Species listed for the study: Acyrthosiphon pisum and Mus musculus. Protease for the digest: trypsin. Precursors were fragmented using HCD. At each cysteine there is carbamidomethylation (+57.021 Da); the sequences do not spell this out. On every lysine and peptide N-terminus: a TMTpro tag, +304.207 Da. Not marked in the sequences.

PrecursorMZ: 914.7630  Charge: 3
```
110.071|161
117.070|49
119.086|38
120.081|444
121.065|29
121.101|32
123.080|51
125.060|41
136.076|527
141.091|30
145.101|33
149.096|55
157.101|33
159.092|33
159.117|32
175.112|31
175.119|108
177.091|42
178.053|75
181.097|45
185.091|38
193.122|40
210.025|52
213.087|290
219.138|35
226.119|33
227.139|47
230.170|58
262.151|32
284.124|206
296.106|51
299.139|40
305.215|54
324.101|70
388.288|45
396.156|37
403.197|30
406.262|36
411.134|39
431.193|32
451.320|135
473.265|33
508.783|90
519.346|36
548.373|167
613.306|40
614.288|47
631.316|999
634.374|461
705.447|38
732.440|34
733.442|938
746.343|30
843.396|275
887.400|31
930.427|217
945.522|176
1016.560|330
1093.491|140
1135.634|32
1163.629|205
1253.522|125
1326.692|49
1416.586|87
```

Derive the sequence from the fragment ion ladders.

The uncharged mass of the precursor at m/z 914.7630 (3+) is 2741.267 Da.

Reading from the C-terminal end, the y series starts at water plus a proton (19.018):
y1 175.119: +156.101 = R
y2 262.151: +87.032 = S
y ion 631.316: +369.165 = an open gap
y ion 746.343: +115.027 = D
y ion 843.396: +97.053 = P
y ion 930.427: +87.031 = S
y ion 1093.491: +163.064 = Y
y ion 1253.522: +160.031 = C(+57.02)
y ion 1416.586: +163.064 = Y
Between the last y ion and the whole peptide (MH+): 1325.69 = an open gap

b ions: N-terminus first, starting mass one proton (1.007):
b1 406.262: +405.255 = T with the terminal +304.21
b2 519.346: +113.084 = L/I
b3 634.374: +115.028 = D
b4 733.442: +99.068 = V
b6 945.522: +212.080 = tentatively D + P, order unknown
b7 1016.560: +71.038 = A
b8 1163.629: +147.069 = F
b9 1326.692: +163.063 = Y

These singly charged ions give only part of the sequence: TLDV[212.080 Da]AFYYCYSPD[369.165 Da]SR. Read L as L or I.

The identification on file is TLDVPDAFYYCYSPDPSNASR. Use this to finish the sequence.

212.080 Da is PD, whose residues add up to 212.080.
369.165 Da is PSNA, whose residues add up to 369.165.
The whole peptide comes to 2741.260 Da, against 2741.267 measured.

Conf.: near certain
Fragment assignments: F immonium 120.081, Y immonium 136.076, y1 175.119, int. SP 185.091, int. PD 213.087, y2 262.151, int. PDA 284.124, int. YC-CO 296.106, cleaved tag 305.215, int. YC 324.101, b1 406.262, int. CYS 411.134, int. PDAF 431.193, b2 519.346, y6-H2O 613.306, y6-NH3 614.288, y6 631.316, b3 634.374, a4 705.447, b4 733.442, y7 746.343, y8 843.396, y9 930.427, b6 945.522, b7 1016.560, y10 1093.491, a8 1135.634, b8 1163.629, y11 1253.522, b9 1326.692, y12 1416.586